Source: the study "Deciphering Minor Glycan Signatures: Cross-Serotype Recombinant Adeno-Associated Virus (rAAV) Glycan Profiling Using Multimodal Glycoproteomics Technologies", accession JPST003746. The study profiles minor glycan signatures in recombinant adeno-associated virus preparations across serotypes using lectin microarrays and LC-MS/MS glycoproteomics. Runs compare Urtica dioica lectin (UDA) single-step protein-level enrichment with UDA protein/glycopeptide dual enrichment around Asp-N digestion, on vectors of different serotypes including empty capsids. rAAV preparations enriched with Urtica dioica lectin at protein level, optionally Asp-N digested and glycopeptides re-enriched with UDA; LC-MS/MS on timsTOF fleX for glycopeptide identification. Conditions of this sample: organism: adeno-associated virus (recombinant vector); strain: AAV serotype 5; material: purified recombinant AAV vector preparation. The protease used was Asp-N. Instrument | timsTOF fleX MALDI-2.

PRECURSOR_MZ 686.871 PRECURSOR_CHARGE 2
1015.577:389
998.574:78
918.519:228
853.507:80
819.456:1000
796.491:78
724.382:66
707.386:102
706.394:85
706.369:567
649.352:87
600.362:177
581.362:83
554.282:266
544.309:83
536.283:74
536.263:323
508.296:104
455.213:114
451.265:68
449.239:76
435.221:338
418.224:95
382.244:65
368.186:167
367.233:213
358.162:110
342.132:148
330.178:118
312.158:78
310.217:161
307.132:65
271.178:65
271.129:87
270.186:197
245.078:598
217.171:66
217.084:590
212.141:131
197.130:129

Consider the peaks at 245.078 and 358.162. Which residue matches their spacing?
The gap comes to 113.084. The residue that fits is leucine or isoleucine (L/I), residue mass 113.084.

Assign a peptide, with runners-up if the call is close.
DELPVLGLTKSGGS - confident

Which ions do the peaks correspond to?
internal PV at 197.130, a2 at 217.084, b2 at 245.078, internal KSGG at 330.178, b3 at 358.162, internal PVLG at 367.233, y5 at 435.221, b4 at 455.213, y11++ at 508.296, y6 at 536.263, b5 at 554.282, internal PVLGLT at 581.362, y7 at 649.352, y8 at 706.369, b7 at 724.382, y9 at 819.456, y10 at 918.519, y11 at 1015.577